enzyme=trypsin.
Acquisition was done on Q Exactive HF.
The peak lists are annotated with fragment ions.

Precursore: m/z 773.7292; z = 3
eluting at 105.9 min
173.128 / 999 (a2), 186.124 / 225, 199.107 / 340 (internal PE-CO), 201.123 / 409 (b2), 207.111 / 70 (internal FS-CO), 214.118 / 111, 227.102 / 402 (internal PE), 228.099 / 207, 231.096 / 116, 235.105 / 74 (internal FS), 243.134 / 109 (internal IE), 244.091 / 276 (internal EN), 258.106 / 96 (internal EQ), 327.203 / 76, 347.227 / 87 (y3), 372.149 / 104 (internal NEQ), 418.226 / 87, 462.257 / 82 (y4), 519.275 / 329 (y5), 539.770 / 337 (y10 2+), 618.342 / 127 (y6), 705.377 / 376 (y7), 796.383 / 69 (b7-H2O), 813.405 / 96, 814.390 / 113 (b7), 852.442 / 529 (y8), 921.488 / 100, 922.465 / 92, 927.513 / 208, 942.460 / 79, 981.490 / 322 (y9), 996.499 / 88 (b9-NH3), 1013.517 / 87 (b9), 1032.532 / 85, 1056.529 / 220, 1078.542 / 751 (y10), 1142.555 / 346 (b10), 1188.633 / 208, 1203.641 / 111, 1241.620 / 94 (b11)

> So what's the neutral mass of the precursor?
Subtract 1.00728 from the m/z and multiply the result by 3: 2318.166 Da.

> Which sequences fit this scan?
SIENEQLKAEVPEFSVGDTVK (confidence 99%)

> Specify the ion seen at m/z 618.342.
The peak at m/z 618.342 belongs to y6, i.e. the last 6 residues (VGDTVK), charge 1+.